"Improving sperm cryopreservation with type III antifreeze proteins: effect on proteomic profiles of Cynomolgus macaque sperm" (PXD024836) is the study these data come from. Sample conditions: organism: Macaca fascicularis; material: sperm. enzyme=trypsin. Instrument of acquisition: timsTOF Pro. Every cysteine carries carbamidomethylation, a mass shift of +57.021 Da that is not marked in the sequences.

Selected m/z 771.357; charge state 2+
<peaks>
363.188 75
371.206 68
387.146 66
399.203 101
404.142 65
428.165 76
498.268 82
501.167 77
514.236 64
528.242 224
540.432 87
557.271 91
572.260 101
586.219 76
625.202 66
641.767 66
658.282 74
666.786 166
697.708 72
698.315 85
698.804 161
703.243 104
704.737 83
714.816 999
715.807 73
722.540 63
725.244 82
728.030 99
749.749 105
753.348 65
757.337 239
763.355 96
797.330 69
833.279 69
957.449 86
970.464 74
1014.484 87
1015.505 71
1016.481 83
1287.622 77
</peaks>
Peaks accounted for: 371.206 -> a4 | 387.146 -> int(EEQ) | 399.203 -> b4 | 528.242 -> b5 | 572.260 -> y10++ | 698.315 -> b13++ | 714.816 -> y13++ | 757.337 -> y6 | 957.449 -> y8 | 1014.484 -> y9
Rank 1: LPMGEGSISHEEQK
Confidence: 90%
Formula: C64H104N18O24S
Backbone bonds with an ion: 6 of 13
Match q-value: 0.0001
Neutral mass: 1540.699 Da